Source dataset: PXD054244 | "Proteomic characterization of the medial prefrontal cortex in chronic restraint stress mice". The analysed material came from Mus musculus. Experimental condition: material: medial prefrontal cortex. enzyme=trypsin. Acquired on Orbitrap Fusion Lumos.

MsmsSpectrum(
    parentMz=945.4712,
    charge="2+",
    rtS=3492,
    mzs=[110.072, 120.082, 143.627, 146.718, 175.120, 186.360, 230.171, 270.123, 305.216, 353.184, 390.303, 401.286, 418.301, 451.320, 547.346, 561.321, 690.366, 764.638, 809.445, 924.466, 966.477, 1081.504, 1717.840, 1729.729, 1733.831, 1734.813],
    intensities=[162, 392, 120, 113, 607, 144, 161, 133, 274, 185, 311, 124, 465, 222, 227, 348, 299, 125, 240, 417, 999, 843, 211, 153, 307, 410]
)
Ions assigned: {"175.120": "y(1)", "401.286": "y(3)", "561.321": "y(4)", "690.366": "y(5)", "966.477": "y(7)", "1081.504": "y(8)", "418.301": "b(1)", "547.346": "b(2)", "809.445": "b(4)", "924.466": "b(5)", "390.303": "a(1)", "120.082": "immonium F", "305.216": "tag ion"}
Top hit: (+304.21)-IEFDDFEEC(+57.02)LLR
Assignment confidence: 0.99
Calculated monoisotopic mass: 1888.9202 Da
Error: +4.1 ppm
Explained intensity: 69%
Cleavages seen: 8 of 11
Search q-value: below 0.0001
Source protein: NADH dehydrogenase [ubiquinone] iron-sulfur protein 5 (Ndufs5, Q99LY9)